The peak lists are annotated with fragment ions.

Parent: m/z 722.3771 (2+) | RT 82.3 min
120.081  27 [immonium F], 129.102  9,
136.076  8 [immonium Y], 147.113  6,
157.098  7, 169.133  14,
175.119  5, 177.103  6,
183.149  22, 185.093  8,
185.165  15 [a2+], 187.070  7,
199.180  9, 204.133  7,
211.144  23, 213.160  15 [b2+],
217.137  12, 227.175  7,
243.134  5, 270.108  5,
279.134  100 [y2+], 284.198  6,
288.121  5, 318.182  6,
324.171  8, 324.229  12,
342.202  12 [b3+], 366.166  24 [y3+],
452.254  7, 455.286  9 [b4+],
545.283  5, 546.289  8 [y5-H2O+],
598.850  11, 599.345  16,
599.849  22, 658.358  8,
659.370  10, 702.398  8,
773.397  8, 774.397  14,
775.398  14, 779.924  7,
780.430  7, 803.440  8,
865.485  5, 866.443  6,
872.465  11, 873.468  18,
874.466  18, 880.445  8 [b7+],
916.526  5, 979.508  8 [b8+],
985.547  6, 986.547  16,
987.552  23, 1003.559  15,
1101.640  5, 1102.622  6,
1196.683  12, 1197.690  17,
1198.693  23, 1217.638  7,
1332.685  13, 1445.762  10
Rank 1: VIELFYDVVSPY
Match probability: 99%
Modified residues: none; Matched intensity: 30%; Backbone bonds with an ion: 7 of 11; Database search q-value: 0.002; Precursor neutral mass: 1442.740 Da; Termini: one end was not made by the enzyme; Residues the ladder does not order: V1-I2, F5-D7, P11-Y12

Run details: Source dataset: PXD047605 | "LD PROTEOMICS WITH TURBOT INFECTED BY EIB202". Material from Scophthalmus maximus was analysed. Conditions of this sample: material: liver lipid droplets; time: 48 hours post-injection; treatment: PBS injection (control). Proteins were cut into peptides with trypsin. Note that the data were acquired on Q Exactive HF with HCD fragmentation.